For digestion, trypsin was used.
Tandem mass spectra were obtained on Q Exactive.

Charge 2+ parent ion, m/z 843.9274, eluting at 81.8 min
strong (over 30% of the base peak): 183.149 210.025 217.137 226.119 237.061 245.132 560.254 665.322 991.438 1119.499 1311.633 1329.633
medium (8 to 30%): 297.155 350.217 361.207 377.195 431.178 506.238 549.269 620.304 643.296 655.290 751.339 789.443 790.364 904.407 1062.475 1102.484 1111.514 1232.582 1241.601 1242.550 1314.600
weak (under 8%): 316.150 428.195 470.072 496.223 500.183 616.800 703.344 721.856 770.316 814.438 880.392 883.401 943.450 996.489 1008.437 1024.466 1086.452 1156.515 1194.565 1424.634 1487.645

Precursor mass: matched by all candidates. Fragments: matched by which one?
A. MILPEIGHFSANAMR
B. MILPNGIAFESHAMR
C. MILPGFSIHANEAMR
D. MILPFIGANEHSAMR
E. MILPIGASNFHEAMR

E

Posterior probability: 0.99
Peak annotations: 217.137 a2, 245.132 b2, 377.195 y3, 496.223 y8^2, 506.238 y4, 560.254 y10^2, 616.800 y11^2, 643.296 y5, 665.322 y12^2, 721.856 y13^2, 790.364 y6, 904.407 y7, 991.438 y8, 1062.475 y9, 1119.499 y10, 1232.582 y11, 1311.633 y12-H2O, 1329.633 y12